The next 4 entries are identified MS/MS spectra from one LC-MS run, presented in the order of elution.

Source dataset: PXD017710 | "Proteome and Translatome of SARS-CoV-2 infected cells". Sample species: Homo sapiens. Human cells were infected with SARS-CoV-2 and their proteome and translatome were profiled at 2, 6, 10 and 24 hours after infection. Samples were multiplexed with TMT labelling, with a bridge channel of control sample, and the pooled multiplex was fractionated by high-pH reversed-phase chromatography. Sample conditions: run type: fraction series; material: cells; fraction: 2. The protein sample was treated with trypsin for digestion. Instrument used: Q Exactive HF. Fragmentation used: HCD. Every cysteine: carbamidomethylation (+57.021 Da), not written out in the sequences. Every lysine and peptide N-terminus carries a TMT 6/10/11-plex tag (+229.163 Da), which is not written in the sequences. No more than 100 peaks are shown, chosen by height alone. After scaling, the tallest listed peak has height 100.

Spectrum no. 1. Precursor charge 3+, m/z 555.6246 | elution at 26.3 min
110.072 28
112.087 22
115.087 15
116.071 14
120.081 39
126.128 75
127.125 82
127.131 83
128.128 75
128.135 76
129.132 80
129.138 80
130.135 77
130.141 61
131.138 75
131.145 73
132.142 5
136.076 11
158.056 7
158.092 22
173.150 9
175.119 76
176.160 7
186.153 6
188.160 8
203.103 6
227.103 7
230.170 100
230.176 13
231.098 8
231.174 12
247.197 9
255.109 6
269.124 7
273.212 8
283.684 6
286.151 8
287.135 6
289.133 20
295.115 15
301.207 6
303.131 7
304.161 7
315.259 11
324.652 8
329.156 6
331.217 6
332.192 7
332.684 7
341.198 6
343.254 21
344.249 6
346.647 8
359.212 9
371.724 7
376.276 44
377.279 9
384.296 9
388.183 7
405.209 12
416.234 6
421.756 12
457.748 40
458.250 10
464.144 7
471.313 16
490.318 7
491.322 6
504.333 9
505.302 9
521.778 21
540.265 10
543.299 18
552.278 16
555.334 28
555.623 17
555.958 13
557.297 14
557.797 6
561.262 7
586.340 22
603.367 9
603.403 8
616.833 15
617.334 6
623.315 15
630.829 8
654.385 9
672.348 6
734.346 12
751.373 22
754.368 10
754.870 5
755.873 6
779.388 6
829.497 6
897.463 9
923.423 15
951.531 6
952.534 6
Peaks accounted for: y1 +R (175.119), y2 +E (304.161), y3 +T (405.209), y4 +F (552.278), y5 +A (623.315), y6 +Q (751.373), y8 +GD (923.423), y9 2+ +R (540.265), b1 +I (343.254), b2 +Q (471.313), b3 +D (586.340), b4 2+ +R (371.724), b6 2+ +GD (457.748), b7 2+ +Q (521.778), b8 2+ +A (557.297), b9 2+ +F (630.829), y1-NH3 (158.092), y2-H2O (286.151), y2-NH3 (287.135), y3-NH3 (388.183), y6-NH3 (734.346), b6-NH3 (897.463), b10-H2O 2+ (672.348), a1 (315.259), p 3+ (555.623), internal-DRG (329.156), imm. R-NH3 (112.087), imm. F (120.081), cleaved tag (230.170), tag reporter (126.128), tag reporter (127.125), tag reporter (127.131), tag reporter (128.128), tag reporter (128.135), tag reporter (129.132), tag reporter (129.138), tag reporter (130.135), tag reporter (130.141), tag reporter (131.138), tag reporter (131.145), tag reporter iso1 (132.142), cleaved tag iso1 (231.174), b6 2+ iso1 (458.250), p 3+ iso1 (555.958), b8 2+ iso1 (557.797)
Ranking: {"IQDRGDQAFTER": 0.99}
Precursor error: +2.3 ppm
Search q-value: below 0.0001

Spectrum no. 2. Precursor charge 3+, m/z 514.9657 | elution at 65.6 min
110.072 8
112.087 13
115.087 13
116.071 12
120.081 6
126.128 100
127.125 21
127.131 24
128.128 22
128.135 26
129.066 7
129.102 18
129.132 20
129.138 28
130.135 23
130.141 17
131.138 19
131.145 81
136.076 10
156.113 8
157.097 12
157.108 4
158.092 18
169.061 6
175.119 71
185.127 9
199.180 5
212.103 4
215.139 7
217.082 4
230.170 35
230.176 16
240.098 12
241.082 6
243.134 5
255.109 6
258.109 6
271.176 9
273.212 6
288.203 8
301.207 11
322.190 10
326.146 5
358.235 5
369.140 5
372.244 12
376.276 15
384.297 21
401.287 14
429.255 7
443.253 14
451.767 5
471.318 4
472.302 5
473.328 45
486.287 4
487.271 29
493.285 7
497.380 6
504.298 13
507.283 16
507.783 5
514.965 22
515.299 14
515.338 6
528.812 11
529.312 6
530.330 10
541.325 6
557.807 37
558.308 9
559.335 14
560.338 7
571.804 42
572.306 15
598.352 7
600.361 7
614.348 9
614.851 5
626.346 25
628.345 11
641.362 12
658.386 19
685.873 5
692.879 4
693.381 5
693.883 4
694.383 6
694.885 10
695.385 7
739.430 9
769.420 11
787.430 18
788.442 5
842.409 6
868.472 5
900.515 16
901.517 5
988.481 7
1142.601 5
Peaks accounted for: y1 +R (175.119), y2 +L (288.203), y3 +L (401.287), y4 +E (530.330), y5 +Q (658.386), y6 +E (787.430), y7 +L (900.515), y8 2+ +R (528.812), b1 +A (301.207), b2 +A (372.244), b3 +D (487.271), b4 2+ +R (322.190), b6 2+ +LE (443.253), b7 2+ +Q (507.283), b8 +E (1142.601), b8 2+ (571.804), b9 2+ +L (628.345), y1-H2O (157.108), y1-NH3 (158.092), y2-NH3 (271.176), y5-NH3 (641.362), y6-H2O (769.420), b4-NH3 (626.346), b5-NH3 (739.430), b6-NH3 (868.472), a1 (273.212), p 3+ (514.965), internal-LE-CO (215.139), internal-EQ-H2O (240.098), internal-LE (243.134), internal-EQ (258.109), imm. R-NH3 (112.087), cleaved tag (230.170), tag reporter (126.128), tag reporter (127.125), tag reporter (127.131), tag reporter (128.128), tag reporter (128.135), tag reporter (129.132), tag reporter (129.138), tag reporter (130.135), tag reporter (130.141), tag reporter (131.138), tag reporter (131.145), b7 2+ iso1 (507.783), p 3+ iso1 (515.299), y8 2+ iso1 (529.312), b8 2+ iso1 (572.306), y7 iso1 (901.517)
Ranking: {"AADRLEQELLR": 0.99}
Precursor error: +1.6 ppm
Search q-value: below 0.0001

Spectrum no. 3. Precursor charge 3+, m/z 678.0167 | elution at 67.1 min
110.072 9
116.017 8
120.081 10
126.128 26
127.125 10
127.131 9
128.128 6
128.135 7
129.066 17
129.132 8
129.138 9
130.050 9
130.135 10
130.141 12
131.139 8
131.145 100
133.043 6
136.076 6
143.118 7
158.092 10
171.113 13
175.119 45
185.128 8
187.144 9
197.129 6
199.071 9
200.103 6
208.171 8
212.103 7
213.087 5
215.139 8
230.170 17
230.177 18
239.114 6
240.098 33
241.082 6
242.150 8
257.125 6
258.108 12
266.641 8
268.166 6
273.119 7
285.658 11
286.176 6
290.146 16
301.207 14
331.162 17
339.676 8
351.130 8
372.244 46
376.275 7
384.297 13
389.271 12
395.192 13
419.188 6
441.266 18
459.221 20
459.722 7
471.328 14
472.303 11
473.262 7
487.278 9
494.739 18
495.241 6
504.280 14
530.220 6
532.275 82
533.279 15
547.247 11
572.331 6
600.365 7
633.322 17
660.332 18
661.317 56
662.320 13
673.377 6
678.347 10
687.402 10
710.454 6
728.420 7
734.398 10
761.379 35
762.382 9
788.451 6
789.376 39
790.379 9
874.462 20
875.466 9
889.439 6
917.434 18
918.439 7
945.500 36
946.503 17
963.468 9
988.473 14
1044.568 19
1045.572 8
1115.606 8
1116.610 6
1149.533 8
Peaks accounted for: y1 +R (175.119), y2 +D (290.146), y3 +E (419.188), y4 +Q (547.247), y5 +L (660.332), y6 +T (761.379), y7 +L (874.462), y8 +A (945.500), y9 +V (1044.568), y10 +A (1115.606), b1 +A (301.207), b2 +A (372.244), b3 +C (532.275), b4 +E (661.317), b5 +Q (789.376), b6 +Q (917.434), b7 +A (988.473), y1-NH3 (158.092), y2-NH3 (273.119), y4-NH3 (530.220), a3 (504.280), a4 (633.322), a6 (889.439), internal-AV-CO (143.118), internal-AV (171.113), internal-AL (185.128), internal-LT-CO (187.144), internal-LT-H2O (197.129), internal-QA (200.103), internal-LT (215.139), internal-EQ-H2O (240.098), internal-LQ (242.150), internal-QQ (257.125), internal-EQ (258.108), internal-ALT-H2O (268.166), internal-ALT (286.176), imm. C(cam) (133.043), cleaved tag (230.170), tag reporter (126.128), tag reporter (127.125), tag reporter (127.131), tag reporter (128.128), tag reporter (128.135), tag reporter (129.132), tag reporter (129.138), tag reporter (130.135), tag reporter (130.141), tag reporter (131.139), tag reporter (131.145), b3 iso1 (533.279), b4 iso1 (662.320), y6 iso1 (762.382), b5 iso1 (790.379), y7 iso1 (875.466), b6 iso1 (918.439), y8 iso1 (946.503), y9 iso1 (1045.572), y10 iso1 (1116.610)
Ranking: {"AACEQQAVALTLQEDR": 0.99}
Precursor error: +1.2 ppm
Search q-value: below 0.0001

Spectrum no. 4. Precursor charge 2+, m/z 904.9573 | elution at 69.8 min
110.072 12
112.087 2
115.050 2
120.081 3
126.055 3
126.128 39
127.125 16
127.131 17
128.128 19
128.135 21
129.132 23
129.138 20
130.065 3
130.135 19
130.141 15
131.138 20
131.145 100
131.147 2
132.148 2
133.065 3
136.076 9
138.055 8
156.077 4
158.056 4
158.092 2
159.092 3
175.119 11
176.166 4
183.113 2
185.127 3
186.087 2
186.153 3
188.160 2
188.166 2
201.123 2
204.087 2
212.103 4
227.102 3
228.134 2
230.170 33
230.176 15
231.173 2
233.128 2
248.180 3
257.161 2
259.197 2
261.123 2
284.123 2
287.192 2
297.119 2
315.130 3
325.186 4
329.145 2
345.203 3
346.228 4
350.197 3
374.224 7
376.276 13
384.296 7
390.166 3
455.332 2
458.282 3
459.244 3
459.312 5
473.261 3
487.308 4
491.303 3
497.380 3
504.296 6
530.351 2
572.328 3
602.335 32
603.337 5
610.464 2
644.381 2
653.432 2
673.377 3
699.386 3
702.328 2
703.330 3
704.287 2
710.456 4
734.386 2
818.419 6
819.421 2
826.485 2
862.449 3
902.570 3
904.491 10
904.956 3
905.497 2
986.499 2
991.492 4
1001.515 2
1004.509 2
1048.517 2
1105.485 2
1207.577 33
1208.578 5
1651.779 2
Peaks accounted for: y1 +R (175.119), y4 +VMV (504.296), y7 +GQE (818.419), y10 +PYE (1207.577), b1 +G (287.192), b2 +S (374.224), b3 +L (487.308), b4 +D (602.335), b5 +P (699.386), b6 +Y (862.449), b7 +E (991.492), b8 +G (1048.517), y1-NH3 (158.092), y2-NH3 (257.161), a1 (259.197), a2 (346.228), a3 (459.312), p 2+ (904.956), internal-EGQ-H2O (297.119), internal-EGQ (315.130), internal-PYE (390.166), internal-PYEGQE (704.287), imm. R-NH3 (112.087), imm. Y (136.076), cleaved tag (230.170), tag reporter (126.128), tag reporter (127.125), tag reporter (127.131), tag reporter (128.128), tag reporter (128.135), tag reporter (129.132), tag reporter (129.138), tag reporter (130.135), tag reporter (130.141), tag reporter (131.138), tag reporter (131.145), tag reporter (131.147), tag reporter iso1 (132.148), cleaved tag iso1 (231.173), b4 iso1 (603.337), y7 iso1 (819.421), y10 iso1 (1208.578)
Ranking: {"GSLDPYEGQEVMVR": 0.99}
Precursor error: +1.3 ppm
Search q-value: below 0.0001